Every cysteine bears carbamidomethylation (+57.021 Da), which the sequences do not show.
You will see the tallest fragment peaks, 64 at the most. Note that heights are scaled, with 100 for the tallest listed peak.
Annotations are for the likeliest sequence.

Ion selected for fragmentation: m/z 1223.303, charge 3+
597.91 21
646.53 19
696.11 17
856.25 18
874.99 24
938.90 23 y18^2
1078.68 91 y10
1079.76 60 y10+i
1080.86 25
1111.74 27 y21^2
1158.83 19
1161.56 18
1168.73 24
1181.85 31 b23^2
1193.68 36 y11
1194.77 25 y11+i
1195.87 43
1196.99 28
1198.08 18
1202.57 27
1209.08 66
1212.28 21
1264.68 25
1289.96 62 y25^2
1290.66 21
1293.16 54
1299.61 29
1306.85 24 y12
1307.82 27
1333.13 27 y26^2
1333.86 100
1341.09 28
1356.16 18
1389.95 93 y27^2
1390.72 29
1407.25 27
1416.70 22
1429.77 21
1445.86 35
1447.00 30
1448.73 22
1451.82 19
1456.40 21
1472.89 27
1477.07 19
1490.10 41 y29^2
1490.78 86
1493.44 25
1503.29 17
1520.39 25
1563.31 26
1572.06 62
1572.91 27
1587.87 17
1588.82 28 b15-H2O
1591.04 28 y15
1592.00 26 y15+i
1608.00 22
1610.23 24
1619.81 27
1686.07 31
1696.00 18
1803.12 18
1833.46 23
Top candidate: IGQDLYSLLSGEGLCGEEGVGQVIDPSTIIVHLAK
Estimated confidence: fairly high, 90%
Molecular formula: C161H263N41O54S | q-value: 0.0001 | From protein: Metabotropic glutamate receptor 3 (CGI_10001665, K1RWX7) | Protein positions: 2075-2109

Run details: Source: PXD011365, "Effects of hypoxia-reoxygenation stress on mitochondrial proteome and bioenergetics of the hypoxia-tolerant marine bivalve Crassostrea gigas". This one is from Magallana gigas. Experimental condition: material: gill mitochondria; extract: phosphoprotein-enriched mitochondrial proteins. Proteins were subjected to digestion with trypsin. Low-resolution MS/MS; allow 0.5 m/z on fragment masses.